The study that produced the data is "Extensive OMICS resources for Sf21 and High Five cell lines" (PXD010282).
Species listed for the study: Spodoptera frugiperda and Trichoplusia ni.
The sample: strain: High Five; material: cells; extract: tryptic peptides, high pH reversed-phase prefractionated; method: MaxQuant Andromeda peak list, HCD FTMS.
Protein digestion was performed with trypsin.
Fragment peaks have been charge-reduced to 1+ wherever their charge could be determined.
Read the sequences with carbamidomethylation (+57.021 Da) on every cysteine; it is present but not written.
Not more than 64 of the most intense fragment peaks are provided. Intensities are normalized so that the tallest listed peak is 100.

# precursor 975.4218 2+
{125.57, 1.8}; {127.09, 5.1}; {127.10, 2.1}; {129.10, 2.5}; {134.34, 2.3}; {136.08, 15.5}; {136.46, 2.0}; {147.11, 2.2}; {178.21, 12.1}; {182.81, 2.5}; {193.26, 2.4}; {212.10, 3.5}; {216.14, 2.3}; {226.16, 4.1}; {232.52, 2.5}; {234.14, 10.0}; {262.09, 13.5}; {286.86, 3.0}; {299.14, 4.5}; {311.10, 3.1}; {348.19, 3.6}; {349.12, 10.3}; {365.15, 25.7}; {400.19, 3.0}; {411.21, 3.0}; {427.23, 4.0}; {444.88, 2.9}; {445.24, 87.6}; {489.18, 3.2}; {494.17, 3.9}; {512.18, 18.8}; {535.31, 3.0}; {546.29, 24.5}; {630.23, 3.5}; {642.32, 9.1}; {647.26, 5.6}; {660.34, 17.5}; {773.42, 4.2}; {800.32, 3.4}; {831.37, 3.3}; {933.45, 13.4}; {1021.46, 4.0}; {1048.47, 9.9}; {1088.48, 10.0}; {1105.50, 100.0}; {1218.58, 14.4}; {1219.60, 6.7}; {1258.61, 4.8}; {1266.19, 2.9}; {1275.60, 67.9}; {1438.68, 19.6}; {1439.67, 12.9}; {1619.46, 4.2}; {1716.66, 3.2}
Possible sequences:
  YSNM[Oxidation]YGIGDCINTPNSK [firm]
Modified residues: oxidation on M4
Precursor error: -0.2 ppm
Bond coverage: 14 of 16
Protein match: Sulfide:quinone oxidoreductase, mitochondrial (LOC113494746, A0A7E5VLC4)
Location: 327-343
Protein's organism: Trichoplusia ni
Peak annotations: 147.11 -> y1 | 234.14 -> y2 | 348.19 -> y3 | 445.24 -> y4 | 546.29 -> y5 | 660.34 -> y6 | 773.42 -> y7 | 933.45 -> y8 | 1048.47 -> y9 | 1105.50 -> y10 | 1218.58 -> y11 | 1275.60 -> y12 | 1438.68 -> y13 | 365.15 -> b3 | 512.18 -> b4 | 129.10 -> y1-H2O | 216.14 -> y2-H2O | 427.23 -> y4-H2O | 642.32 -> y6-H2O | 1088.48 -> y10-NH3 | 494.17 -> b4-H2O | 212.10 -> internal PN | 262.09 -> internal NM[Oxidation] | 299.14 -> internal PNS | 349.12 -> internal SNM[Oxidation] | 136.08 -> Y immonium